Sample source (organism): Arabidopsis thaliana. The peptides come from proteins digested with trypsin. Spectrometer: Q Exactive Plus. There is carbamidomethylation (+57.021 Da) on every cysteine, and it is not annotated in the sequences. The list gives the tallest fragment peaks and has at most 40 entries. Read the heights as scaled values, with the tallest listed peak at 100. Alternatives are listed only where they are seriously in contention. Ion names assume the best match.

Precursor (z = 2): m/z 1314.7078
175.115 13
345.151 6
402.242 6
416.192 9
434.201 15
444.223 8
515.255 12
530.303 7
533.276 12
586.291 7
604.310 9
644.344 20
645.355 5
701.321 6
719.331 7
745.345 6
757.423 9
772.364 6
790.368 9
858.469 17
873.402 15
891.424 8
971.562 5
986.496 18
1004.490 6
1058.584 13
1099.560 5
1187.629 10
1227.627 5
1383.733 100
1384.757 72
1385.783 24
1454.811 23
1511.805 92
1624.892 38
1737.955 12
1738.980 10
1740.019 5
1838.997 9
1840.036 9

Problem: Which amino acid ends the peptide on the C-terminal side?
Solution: R, that is, arginine.

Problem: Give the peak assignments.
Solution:
- y1, 175.115
- b4-18, 345.151
- y3, 402.242
- b5-18, 416.192
- b5, 434.201
- b6-18, 515.255
- y4, 530.303
- b6, 533.276
- b7-18, 586.291
- b7, 604.310
- y5, 644.344
- b8-18, 701.321
- b8, 719.331
- y6, 757.423
- b9-18, 772.364
- b9, 790.368
- y7, 858.469
- b10-18, 873.402
- b10, 891.424
- y8, 971.562
- b11-18, 986.496
- b11, 1004.490
- y9, 1058.584
- b12-18, 1099.560
- y10, 1187.629
- b14-18, 1227.627
- y12, 1383.733
- y13, 1454.811
- y14, 1511.805
- y15, 1624.892
- y16, 1737.955
- y17, 1838.997

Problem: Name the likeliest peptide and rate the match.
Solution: GASFAVADATLLGAPVESLTLNQQVR
P(correct): 0.99

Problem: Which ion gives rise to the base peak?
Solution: For m/z 1383.733, the assignment is y12: the last 12 residues (PVESLTLNQQVR), charge 1+.

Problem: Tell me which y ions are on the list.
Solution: y1, y3, y4, y5, y6, y7, y8, y9, y10, y12, y13, y14, y15, y16 and y17.